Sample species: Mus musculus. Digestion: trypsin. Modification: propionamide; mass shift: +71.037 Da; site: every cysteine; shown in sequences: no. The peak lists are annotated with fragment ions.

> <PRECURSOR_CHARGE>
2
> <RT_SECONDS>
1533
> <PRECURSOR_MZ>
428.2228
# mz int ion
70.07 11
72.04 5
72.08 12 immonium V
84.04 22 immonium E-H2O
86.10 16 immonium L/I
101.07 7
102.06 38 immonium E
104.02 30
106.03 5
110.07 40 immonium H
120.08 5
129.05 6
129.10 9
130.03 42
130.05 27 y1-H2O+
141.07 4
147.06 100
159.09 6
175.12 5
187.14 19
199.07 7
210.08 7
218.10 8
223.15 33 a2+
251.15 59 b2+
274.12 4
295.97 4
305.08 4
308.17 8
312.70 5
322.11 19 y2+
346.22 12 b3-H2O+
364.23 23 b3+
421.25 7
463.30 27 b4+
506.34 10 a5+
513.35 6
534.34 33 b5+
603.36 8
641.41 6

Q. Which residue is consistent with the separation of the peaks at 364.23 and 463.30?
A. The step is 99.07; valine (V) has residue mass 99.07 and matches it.

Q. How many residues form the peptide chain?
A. 7 residues long.

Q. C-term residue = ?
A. E (glutamate).

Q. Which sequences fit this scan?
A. HIIVACE
Match confidence: fairly high
Not ruled out: none in contention

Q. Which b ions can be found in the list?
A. b2, b3, b4 and b5.

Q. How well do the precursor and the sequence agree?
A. Theoretical m/z = 428.2233, thus error = -1.1 ppm.

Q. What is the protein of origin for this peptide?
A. Ribonuclease pancreatic (Rnase1, P00683), residues 130 to 136; it is shared, with other genes numbering 2.

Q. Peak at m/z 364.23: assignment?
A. The signal at m/z 364.23 is annotated b3+: the first 3 residues (HII), charge 1+.